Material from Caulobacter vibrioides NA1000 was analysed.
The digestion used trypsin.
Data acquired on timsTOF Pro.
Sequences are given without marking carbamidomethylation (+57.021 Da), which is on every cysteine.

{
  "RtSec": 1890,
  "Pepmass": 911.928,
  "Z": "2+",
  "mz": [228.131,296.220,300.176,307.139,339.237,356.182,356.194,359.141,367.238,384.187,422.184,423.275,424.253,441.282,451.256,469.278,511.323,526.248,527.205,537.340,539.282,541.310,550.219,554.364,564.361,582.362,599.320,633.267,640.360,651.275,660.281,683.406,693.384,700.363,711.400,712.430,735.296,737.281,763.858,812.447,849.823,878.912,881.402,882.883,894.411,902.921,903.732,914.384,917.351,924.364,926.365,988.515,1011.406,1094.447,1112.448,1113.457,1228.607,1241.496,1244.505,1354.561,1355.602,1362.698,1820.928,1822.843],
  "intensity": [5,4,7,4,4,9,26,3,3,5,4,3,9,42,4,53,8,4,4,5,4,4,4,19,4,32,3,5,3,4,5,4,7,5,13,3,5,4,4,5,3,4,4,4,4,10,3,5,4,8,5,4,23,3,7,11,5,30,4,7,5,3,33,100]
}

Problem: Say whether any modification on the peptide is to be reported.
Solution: No.

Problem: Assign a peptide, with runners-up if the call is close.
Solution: {"AGGLGIIETSSGETENCK": 0.99}

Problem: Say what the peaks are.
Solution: 307.14 y2, 550.22 y4, 651.28 y5, 924.36 y8, 1011.41 y9, 1112.45 y10, 1241.50 y11, 1354.56 y12, 356.19 b5, 469.28 b6, 582.36 b7, 711.40 b8, 812.45 b9, 633.27 y5-H2O, 1094.45 y10-H2O, 564.36 b7-H2O, 693.38 b8-H2O, 441.28 a6, 554.36 a7, 683.41 a8, 902.92 precursor-H2O^2, 1822.84 precursor